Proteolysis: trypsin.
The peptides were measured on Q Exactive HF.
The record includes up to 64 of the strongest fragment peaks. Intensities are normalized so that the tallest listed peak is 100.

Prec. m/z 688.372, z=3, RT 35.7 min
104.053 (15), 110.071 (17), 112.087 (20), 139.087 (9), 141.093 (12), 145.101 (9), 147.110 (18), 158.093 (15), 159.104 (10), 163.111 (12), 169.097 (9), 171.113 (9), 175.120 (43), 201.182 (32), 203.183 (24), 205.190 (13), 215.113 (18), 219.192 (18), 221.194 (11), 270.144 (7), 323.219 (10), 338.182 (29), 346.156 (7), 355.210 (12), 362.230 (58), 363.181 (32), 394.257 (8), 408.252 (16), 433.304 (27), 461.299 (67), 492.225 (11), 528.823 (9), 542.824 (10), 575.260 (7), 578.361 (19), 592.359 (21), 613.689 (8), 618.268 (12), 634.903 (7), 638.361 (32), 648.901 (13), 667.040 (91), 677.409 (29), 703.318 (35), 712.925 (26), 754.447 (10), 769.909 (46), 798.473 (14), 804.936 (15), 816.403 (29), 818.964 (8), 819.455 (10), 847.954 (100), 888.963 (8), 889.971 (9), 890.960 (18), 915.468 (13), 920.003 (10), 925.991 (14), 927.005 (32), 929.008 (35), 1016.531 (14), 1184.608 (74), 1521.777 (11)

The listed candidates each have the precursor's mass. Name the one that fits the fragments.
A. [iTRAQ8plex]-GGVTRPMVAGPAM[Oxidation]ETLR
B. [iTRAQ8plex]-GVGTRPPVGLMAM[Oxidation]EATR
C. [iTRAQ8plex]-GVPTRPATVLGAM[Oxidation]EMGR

Option C: [iTRAQ8plex]-GVPTRPATVLGAM[Oxidation]EMGR. Per candidate, the matched b and y ions number 2 for A, 3 for B and 11 for C.

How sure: 99%
Peak identities:
175.12	y1
363.18	y3
492.23	y4
362.23	b1
461.30	b2
408.25	b5^2+
542.82	b8^2+
592.36	b9^2+
648.90	b10^2+
677.41	b11^2+
712.93	b12^2+
158.09	y1-NH3
215.11	y2-NH3
346.16	y3-NH3
575.26	y5-CH4SO
703.32	y7-CH4SO
816.40	y8-CH4SO
915.47	y9-CH4SO
1184.61	y12-CH4SO
798.47	b5-NH3
433.30	a2
667.04	precursor-CH4SO^3+
270.14	internal-PAT
355.21	internal-PTR
104.05	imm M
112.09	imm R-NH3